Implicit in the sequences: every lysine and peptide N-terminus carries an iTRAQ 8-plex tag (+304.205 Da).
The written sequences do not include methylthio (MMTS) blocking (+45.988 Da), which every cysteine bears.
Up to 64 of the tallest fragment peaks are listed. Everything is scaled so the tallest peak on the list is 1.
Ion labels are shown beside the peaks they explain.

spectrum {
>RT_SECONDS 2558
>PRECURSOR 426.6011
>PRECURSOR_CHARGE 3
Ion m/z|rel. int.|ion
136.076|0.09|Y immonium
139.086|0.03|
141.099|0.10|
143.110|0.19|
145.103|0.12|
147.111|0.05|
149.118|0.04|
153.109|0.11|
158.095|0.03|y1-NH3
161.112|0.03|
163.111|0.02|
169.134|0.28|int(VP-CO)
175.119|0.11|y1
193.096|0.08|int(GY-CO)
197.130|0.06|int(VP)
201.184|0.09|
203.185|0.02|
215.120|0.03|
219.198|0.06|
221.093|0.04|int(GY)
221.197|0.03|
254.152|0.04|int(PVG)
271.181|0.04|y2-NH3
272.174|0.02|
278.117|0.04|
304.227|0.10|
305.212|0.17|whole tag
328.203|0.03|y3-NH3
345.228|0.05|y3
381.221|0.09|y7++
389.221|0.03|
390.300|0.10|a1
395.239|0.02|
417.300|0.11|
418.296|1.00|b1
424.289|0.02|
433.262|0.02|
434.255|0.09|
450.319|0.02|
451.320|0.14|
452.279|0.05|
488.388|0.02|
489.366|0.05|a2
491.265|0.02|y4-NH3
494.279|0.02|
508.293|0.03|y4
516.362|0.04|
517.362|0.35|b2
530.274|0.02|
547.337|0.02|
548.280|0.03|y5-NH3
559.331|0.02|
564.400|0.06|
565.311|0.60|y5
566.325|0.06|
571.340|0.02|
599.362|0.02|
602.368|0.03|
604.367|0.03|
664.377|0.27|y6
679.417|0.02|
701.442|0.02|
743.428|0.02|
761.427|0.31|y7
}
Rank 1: LVPVGYGIR
Match probability: 0.99
Modified residues: only the fixed ones
Theoretical neutral mass: 1276.7810 Da
Bond coverage: 7 of 8

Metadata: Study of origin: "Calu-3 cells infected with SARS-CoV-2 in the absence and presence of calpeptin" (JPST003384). Organism: Homo sapiens. Conditions of this sample: strain: Calu-3; material: cells. Digestion was done with trypsin. Mass spectrometer used: TripleTOF 5600.